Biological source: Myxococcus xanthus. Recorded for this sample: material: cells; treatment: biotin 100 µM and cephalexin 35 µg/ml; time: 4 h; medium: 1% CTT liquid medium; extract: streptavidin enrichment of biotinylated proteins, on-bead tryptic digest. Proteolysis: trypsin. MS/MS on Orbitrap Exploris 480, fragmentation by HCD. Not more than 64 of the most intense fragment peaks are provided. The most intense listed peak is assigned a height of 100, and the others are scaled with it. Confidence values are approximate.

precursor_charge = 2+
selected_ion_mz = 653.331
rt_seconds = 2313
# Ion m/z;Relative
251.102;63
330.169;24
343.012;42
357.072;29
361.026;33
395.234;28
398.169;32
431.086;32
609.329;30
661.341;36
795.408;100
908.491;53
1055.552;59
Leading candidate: SYFLWDVFTK
Certainty: 0.99
Elemental formula: C66H88N12O16
Bond coverage: 5 of 9
Measured neutral mass: 1304.647 Da
Order not shown by the fragments: S1-Y2, D6-V7, F8-K10
Peaks accounted for:
- 251.102: b2
- 395.234: y3
- 398.169: b3
- 609.329: y5
- 795.408: y6
- 908.491: y7
- 1055.552: y8